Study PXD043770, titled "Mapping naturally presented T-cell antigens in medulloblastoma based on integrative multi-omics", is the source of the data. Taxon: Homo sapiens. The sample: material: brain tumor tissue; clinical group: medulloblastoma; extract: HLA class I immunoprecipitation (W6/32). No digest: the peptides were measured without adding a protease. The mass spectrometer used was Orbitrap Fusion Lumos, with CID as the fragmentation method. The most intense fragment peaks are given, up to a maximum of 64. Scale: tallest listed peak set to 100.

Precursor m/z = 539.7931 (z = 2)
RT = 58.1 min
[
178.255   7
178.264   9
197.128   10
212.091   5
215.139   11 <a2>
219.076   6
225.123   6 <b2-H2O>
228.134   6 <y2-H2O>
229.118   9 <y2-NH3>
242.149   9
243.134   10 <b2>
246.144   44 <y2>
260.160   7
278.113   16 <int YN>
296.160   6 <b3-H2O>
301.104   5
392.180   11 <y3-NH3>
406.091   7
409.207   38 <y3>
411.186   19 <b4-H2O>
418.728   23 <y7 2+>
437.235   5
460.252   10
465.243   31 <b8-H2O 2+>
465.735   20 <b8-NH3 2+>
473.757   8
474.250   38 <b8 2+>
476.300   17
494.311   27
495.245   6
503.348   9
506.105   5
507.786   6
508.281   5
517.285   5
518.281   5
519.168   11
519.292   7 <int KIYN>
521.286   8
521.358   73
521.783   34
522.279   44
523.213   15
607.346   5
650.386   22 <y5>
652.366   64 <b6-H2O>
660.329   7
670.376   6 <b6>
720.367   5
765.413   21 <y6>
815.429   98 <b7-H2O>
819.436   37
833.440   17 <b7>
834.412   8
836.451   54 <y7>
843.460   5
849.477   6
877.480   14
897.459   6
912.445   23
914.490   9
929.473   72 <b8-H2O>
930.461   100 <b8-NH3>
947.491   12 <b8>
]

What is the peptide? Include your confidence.
EIADKIYNL
Confidence in the match: almost certain, 99%

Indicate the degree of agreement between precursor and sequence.
+0.9 ppm, based on a calculated m/z of 539.7926.

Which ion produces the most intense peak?
The annotation at m/z 930.461 is b8-NH3, which stands for the first 8 residues (EIADKIYN), charge 1+ after loss of ammonia.